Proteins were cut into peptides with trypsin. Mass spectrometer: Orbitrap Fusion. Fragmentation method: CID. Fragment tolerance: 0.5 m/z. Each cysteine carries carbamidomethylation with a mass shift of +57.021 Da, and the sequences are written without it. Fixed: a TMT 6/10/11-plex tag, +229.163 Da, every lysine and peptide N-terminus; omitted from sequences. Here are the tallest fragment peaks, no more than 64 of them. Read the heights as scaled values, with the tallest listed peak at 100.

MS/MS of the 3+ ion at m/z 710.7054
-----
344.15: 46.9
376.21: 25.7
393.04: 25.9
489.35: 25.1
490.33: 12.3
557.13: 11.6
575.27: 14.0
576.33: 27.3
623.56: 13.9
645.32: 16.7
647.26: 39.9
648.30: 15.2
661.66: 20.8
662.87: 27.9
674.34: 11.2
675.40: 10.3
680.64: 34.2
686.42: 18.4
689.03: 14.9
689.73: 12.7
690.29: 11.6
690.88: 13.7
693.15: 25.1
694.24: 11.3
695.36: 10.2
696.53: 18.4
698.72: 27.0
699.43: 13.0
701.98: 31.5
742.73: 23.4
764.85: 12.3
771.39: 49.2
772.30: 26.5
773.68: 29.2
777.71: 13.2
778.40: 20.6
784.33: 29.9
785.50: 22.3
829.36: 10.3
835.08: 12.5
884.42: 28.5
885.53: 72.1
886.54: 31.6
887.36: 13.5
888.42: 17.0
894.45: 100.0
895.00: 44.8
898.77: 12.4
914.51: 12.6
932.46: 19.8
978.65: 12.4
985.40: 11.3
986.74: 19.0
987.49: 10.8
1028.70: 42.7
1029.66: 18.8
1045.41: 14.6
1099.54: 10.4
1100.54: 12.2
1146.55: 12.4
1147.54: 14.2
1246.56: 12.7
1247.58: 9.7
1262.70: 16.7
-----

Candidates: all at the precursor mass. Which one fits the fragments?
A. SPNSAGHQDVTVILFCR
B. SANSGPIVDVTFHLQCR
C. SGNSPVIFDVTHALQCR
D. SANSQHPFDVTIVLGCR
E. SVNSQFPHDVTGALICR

The answer is C, SGNSPVIFDVTHALQCR. Number of matched b and y ions: 4 for A, 7 for B, 18 for C, 3 for D and 5 for E.

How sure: 99%
Fragment ions:
b4	575.27
y4	576.33
b10²⁺ or y10²⁺	623.56
y5	647.26
y5 13C	648.30
b11²⁺	674.34
y11²⁺	680.64
b6	771.39
b6 13C	772.30
y13²⁺ or b13²⁺	778.40
y6	784.33
b7	884.42
y7	885.53
y7 13C	886.54
b16²⁺	978.65
y9	1099.54
b9	1146.55
y10	1246.56
y10 13C	1247.58